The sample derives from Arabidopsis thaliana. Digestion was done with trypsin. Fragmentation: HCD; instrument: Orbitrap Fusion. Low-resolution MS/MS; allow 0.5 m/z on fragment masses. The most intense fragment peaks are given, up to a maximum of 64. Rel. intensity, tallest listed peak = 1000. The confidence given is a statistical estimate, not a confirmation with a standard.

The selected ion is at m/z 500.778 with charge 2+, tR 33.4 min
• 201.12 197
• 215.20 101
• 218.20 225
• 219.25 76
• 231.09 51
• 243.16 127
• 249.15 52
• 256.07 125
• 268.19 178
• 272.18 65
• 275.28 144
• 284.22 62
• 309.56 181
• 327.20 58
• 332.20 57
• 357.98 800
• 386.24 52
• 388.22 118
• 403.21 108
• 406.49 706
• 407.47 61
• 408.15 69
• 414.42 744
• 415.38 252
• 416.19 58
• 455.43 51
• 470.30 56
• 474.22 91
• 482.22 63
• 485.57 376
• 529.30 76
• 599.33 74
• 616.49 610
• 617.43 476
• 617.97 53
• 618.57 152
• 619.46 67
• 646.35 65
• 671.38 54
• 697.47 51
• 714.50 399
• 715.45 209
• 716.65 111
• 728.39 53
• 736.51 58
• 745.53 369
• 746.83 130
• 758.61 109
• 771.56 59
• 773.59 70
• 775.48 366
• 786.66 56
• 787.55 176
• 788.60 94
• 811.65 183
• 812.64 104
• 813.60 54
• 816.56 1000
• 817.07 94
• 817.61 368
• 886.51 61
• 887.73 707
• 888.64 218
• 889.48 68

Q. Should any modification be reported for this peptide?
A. No, none.

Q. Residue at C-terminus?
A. Residue: lysine (K).

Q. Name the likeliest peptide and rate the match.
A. IAAEMAPVAK
Confidence: very strong, 99%

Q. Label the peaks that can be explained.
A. y2 = 218.20, y4 = 414.42, y4 isotope = 415.38, y5 = 485.57, y6 = 616.49, y7 = 745.53, y8 = 816.56, y9 = 887.73, y9 isotope = 888.64

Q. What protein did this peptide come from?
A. Probable starch synthase 4, chloroplastic/amyloplastic (SS4, Q0WVX5), residues 547 to 556 (shared; other genes: 2).

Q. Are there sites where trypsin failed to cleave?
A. No missed cleavages.